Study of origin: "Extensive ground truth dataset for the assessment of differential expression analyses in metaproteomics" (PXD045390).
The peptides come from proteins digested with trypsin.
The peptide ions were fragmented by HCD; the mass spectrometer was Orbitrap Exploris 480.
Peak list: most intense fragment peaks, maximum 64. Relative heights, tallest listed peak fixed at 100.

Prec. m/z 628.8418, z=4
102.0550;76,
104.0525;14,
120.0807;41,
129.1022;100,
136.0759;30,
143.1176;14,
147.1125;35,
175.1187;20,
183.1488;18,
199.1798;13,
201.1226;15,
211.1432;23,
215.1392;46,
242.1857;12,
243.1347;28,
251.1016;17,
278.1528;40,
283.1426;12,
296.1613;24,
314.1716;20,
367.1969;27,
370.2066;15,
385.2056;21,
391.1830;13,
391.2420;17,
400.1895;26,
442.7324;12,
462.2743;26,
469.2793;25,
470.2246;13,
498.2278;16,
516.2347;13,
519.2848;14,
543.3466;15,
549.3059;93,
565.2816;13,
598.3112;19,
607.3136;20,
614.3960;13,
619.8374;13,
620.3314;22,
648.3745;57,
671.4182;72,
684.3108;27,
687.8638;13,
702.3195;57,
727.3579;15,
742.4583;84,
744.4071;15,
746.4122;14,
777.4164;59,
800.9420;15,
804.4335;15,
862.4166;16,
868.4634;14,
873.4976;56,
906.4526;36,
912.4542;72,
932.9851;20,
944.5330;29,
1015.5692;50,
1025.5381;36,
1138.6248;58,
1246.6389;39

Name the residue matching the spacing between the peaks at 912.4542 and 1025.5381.
Gap 113.0839: leucine or isoleucine (L/I), residue mass 113.0841.

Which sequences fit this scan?
GLYHGSSPLLLKPGSVEEVSAIMK
Confidence in the match: 0.99

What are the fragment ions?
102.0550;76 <immonium E>,
104.0525;14 <immonium M>,
120.0807;41 <?>,
129.1022;100 <y1-H2O>,
136.0759;30 <immonium Y>,
143.1176;14 <a2>,
147.1125;35 <y1>,
175.1187;20 <?>,
183.1488;18 <internal PL-CO>,
199.1798;13 <?>,
201.1226;15 <?>,
211.1432;23 <internal PL>,
215.1392;46 <?>,
242.1857;12 <internal LK>,
243.1347;28 <?>,
251.1016;17 <?>,
278.1528;40 <y2>,
283.1426;12 <?>,
296.1613;24 <?>,
314.1716;20 <?>,
367.1969;27 <?>,
370.2066;15 <internal KPGS>,
385.2056;21 <?>,
391.1830;13 <b8-H2O++>,
391.2420;17 <?>,
400.1895;26 <b8++>,
442.7324;12 <?>,
462.2743;26 <y4>,
469.2793;25 <?>,
470.2246;13 <internal PGSVE>,
498.2278;16 <?>,
516.2347;13 <?>,
519.2848;14 <?>,
543.3466;15 <?>,
549.3059;93 <y5>,
565.2816;13 <?>,
598.3112;19 <?>,
607.3136;20 <?>,
614.3960;13 <?>,
619.8374;13 <?>,
620.3314;22 <?>,
648.3745;57 <y6>,
671.4182;72 <?>,
684.3108;27 <b7-H2O>,
687.8638;13 <y13++>,
702.3195;57 <b7>,
727.3579;15 <?>,
742.4583;84 <?>,
744.4071;15 <y14++>,
746.4122;14 <?>,
777.4164;59 <y7>,
800.9420;15 <y15++>,
804.4335;15 <?>,
862.4166;16 <?>,
868.4634;14 <b17++>,
873.4976;56 <?>,
906.4526;36 <y8>,
912.4542;72 <b9>,
932.9851;20 <b18++>,
944.5330;29 <?>,
1015.5692;50 <?>,
1025.5381;36 <b10>,
1138.6248;58 <b11>,
1246.6389;39 <y12>
Likely interfering peptide: EIAAMAGAILAAR [z=2] - y1 (175.12), b2 (243.13), b3 (314.17), b4 (385.21), y6 (614.40), y7 (671.42), y8 (742.46), y9 (873.50), y10 (944.53), y11 (1015.57)